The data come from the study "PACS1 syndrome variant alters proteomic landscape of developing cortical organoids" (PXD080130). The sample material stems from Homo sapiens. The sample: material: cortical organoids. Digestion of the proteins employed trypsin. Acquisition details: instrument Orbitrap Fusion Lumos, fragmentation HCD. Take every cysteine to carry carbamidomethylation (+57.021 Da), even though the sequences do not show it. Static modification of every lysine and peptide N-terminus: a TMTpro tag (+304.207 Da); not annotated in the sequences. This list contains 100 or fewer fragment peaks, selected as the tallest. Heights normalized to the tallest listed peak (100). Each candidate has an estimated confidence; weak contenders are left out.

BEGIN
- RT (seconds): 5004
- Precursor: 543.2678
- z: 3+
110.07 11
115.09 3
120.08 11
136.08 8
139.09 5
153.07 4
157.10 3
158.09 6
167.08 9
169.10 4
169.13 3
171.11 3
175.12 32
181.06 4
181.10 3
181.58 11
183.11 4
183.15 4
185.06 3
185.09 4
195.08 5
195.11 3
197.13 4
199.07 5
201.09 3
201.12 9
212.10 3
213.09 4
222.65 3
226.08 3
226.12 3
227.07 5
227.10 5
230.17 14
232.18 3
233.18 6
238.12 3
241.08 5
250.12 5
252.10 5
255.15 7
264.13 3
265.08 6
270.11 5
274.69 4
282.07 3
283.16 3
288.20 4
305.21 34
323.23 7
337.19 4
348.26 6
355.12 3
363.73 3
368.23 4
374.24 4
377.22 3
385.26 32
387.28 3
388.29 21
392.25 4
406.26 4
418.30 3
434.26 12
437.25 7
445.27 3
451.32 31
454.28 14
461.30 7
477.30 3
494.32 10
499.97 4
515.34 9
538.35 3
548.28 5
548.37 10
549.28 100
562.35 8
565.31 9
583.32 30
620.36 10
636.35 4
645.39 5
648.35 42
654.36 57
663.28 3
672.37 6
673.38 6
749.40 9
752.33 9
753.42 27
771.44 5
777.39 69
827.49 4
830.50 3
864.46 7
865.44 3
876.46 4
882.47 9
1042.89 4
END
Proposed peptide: EDVEVAES[Phospho]PLR
Assignment confidence: confident
Mods: phosphorylation on S8
Molecular formula: C60[13C]7H112N15[15N]2O27P
Error: -0.7 ppm
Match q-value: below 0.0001
Protein: Nuclear pore complex protein Nup88 (NUP88, Q99567)
Location: 510-520
Order not shown by the fragments: A6-S8
Fragment ions:
* 158.09 = y1-NH3
* 171.11 = internal VA
* 175.12 = y1
* 201.09 = internal AE
* 288.20 = y2
* 305.21 = tag ion
* 368.23 = y3-NH3
* 377.22 = y7-H3PO4^2+
* 385.26 = y3
* 406.26 = a1
* 434.26 = b1
* 454.28 = y4-H3PO4
* 549.28 = b2
* 583.32 = y5-H3PO4
* 620.36 = a3
* 648.35 = b3
* 654.36 = y6-H3PO4
* 663.28 = y5-H2O
* 749.40 = a4
* 752.33 = y6
* 753.42 = y7-H3PO4
* 777.39 = b4
* 876.46 = b5
* 882.47 = y8-H3PO4